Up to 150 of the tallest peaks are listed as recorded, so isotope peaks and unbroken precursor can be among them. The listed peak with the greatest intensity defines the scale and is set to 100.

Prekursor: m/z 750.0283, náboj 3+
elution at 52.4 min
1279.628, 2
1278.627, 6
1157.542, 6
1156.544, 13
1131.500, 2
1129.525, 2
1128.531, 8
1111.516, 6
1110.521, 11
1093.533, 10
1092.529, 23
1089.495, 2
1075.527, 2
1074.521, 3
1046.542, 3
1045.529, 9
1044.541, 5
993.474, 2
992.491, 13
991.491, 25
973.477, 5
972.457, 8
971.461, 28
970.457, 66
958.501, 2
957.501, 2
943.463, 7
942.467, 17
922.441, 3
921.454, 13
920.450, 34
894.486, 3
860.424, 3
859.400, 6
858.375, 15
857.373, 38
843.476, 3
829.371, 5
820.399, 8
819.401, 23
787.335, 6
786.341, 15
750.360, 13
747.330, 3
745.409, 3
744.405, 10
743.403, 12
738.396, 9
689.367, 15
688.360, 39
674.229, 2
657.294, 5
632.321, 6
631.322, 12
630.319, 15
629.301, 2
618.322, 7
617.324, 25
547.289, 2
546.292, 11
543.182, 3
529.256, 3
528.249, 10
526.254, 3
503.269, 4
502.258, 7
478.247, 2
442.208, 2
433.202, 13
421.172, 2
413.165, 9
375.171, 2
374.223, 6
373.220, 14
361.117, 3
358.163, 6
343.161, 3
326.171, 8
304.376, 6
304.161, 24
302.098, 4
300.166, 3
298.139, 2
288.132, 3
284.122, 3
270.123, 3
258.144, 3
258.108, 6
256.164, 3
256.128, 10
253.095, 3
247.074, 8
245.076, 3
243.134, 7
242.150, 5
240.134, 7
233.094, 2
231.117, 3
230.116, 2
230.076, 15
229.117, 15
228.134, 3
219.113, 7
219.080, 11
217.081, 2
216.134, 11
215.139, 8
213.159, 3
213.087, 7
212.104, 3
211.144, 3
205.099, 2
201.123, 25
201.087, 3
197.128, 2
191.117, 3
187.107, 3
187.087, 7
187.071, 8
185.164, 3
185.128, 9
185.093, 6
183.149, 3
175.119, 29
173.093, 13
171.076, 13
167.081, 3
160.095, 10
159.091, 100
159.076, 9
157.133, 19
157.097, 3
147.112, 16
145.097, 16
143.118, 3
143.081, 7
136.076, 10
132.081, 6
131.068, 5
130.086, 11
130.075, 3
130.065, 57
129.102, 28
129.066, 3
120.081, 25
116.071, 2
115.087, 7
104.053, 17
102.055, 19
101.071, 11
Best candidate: RQQDEEALWTATMAALEER
Confidence in the match: almost certain
Close rivals: none
Chemical formula: C94H150N28O34S; Theoretical neutral mass: 2247.0590 Da; Share of listed intensity explained: 57%; Bond coverage: 15 of 18; Protein match: Reverse transcriptase Ty1/copia-type domain-containing protein (PCOR1329_LOCUS60972, A0ABN9VT49); Location: 1650-1668; Neutral mass: 2247.063 Da; Residues whose order the peaks leave open: R1-D4
Ions assigned:
175.119 y1
304.161 y2
433.202 y3
546.292 y4
617.324 y5
688.360 y6
819.401 y7
920.450 y8
991.491 y9
1092.529 y10
1278.627 y11
528.249 b4
657.294 b5
786.341 b6
857.373 b7
970.457 b8
1156.544 b9
629.301 b10(2+)
300.166 y5-18(2+)
973.477 y9-18
1074.521 y10-18
942.467 a8
115.087 int. AA-28
143.081 int. AA
145.097 int. TA-28
157.133 int. AL-28
173.093 int. TA
185.128 int. AL
201.087 int. EA
205.099 int. TM-28
215.139 int. LE-28
217.081 int. DE-28
233.094 int. TM
243.134 int. LE
245.076 int. DE
256.164 int. AAL
270.123 int. WT-18
288.132 int. WT
375.171 int. ATMA
101.071 immonium Q
102.055 immonium E
104.053 immonium M
159.091 immonium W
160.095 immonium W isotope
529.256 b4 isotope
618.322 y5 isotope
689.367 y6 isotope
820.399 y7 isotope
858.375 b7 isotope
921.454 y8 isotope
943.463 a8 isotope
971.461 b8 isotope
972.457 b8 2nd isotope
992.491 y9 isotope
1075.527 y10-18 isotope
1093.533 y10 isotope
1157.542 b9 isotope
1279.628 y11 isotope

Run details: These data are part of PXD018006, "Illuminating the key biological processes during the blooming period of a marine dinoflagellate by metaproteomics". The sample analysed here came from Prorocentrum donghaiense. Experimental condition: material: cells (field phytoplankton); setting: coastal sea, dinoflagellate bloom area; extract: tryptic peptides, high-pH reversed-phase fraction. Proteins were proteolysed with trypsin. For these measurements the instrument was Q Exactive HF and fragmentation was done by HCD.